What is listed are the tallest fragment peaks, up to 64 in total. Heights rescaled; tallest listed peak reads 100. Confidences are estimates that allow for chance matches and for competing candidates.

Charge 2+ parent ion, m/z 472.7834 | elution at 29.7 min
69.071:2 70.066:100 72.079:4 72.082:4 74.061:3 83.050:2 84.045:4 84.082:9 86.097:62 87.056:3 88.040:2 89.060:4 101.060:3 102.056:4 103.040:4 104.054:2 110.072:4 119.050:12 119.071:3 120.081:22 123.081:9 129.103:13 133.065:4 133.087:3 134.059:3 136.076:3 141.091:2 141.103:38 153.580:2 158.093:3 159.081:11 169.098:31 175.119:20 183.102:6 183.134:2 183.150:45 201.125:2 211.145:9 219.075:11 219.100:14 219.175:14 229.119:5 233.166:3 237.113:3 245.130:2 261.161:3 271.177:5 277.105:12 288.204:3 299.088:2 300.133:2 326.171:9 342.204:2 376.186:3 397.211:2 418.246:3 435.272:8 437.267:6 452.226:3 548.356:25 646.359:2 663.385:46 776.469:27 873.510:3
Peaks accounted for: 175.119 y1, 288.204 y2, 435.272 y3, 548.356 y4, 663.385 y5, 776.469 y6, 437.267 y7^2, 169.098 b2, 397.211 b4, 158.093 y1-17, 271.177 y2-17, 418.246 y3-17, 646.359 y5-17, 141.103 a2, 183.150 int. PI-28, 201.125 int. ID-28, 211.145 int. PI, 229.119 int. ID, 233.166 int. LF-28, 261.161 int. LF, 326.171 int. PID, 342.204 int. IDL, 376.186 int. DLF, 70.066 immonium P, 86.097 immonium L/I, 88.040 immonium D, 120.081 immonium F
Sequences that fit:
  APIDLFLR [0.99]
Mods: none
Elemental formula: C45H73N11O11
Theoretical neutral mass: 943.5491 Da
Explained intensity: 72%
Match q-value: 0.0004
Protein match: protein-glutamate O-methyltransferase (NITMOv2_3903, A0A0K2GH53)
Position in protein: 138-145
Residues the ladder does not order: none

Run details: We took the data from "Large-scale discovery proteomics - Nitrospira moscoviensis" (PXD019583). The sample was taken from Nitrospira moscoviensis. The sample: strain: M-1; genome: NZ_CP011801.1; material: cells; medium: NOB mineral salts medium with nitrite; setting: membrane bioreactor, steady state; extract: membrane protein fraction (DDM solubilised). Cleaved with trypsin. Measurements were performed with Q Exactive as the instrument.